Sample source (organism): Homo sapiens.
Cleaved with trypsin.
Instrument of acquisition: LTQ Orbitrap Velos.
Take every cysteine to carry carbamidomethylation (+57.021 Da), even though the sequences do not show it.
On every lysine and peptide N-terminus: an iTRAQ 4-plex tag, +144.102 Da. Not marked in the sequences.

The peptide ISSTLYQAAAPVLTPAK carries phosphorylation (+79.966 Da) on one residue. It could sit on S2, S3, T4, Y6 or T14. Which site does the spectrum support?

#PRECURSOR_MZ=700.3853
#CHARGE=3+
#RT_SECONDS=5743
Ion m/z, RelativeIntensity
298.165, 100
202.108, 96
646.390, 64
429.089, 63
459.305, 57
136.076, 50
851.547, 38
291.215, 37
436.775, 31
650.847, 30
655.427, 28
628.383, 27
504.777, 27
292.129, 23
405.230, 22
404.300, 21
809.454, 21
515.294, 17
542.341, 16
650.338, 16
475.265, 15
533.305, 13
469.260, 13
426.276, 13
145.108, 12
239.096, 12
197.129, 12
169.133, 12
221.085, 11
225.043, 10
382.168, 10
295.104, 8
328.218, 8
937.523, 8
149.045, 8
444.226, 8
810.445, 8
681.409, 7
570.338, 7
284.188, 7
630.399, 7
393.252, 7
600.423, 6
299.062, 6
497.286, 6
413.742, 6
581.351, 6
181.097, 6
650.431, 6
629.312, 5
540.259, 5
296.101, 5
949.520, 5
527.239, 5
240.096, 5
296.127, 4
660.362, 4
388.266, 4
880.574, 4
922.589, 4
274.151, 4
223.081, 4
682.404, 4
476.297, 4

The modification sits at T14, so the peptide is ISSTLYQAAAPVLT[Phospho]PAK. For y7 2+ at 475.265, b6 at 809.454 and y7 at 949.520, T14 gives a match and placement on Y6 gives none. y7 2+ at 475.265, b5 at 646.390 and b6 at 809.454 can be matched with the modification on T14, but not with it on T4. The modification must be on T14, not on S3, to fit y7 2+ at 475.265, b5 at 646.390 and b6 at 809.454.

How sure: near certain
Explained peaks: 136.076 [Y immonium], 145.108 [cleaved tag], 291.215 [y1], 328.218 [y5-H3PO4 2+], 426.276 [y7-H3PO4 2+], 459.305 [y3], 475.265 [y7 2+], 515.294 [b4-H2O], 533.305 [b4], 542.341 [y4-H3PO4], 628.383 [b5-H2O], 646.390 [b5], 655.427 [y5-H3PO4], 809.454 [b6], 810.445 [b6 iso1], 851.547 [y7-H3PO4], 922.589 [y8-H3PO4], 949.520 [y7]